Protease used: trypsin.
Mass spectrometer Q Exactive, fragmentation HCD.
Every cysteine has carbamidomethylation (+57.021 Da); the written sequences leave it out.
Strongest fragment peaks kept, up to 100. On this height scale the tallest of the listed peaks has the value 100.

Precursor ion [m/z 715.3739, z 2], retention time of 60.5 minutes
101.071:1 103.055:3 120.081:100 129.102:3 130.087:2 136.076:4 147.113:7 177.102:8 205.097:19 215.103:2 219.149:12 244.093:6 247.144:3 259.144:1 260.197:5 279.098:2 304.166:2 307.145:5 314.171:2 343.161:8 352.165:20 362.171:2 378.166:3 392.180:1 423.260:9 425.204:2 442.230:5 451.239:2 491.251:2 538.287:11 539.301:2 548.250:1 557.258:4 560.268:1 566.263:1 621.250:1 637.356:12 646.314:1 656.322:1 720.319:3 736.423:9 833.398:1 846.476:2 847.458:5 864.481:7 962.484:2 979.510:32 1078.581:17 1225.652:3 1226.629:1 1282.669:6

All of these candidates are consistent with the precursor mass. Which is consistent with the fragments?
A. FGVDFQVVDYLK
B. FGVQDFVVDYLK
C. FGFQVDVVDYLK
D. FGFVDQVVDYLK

Result: D, FGFVDQVVDYLK. Match counts for b and y ions: 12 for A, 10 for B, 11 for C and 15 for D.

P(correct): 0.99
Fragment annotation:
mz,ion
101.07,Q immonium
120.08,F immonium
129.10,y1-H2O
130.09,y1-NH3
136.08,Y immonium
147.11,y1
177.10,a2
205.10,b2
215.10,int. VD
219.15,int. FV-CO
244.09,int. DQ
247.14,int. FV
260.20,y2
279.10,int. DY
304.17,int. GFV
314.17,int. VVD
343.16,int. VDQ
352.17,b3
362.17,int. FVD
378.17,int. VDY
392.18,int. DYL
423.26,y3
442.23,int. VDQV
451.24,b4
491.25,int. VDYL
538.29,y4
548.25,b5-H2O
566.26,b5
637.36,y5
736.42,y6
846.48,y7-H2O
847.46,y7-NH3
864.48,y7
962.48,y8-NH3
979.51,y8
1078.58,y9
1225.65,y10
1282.67,y11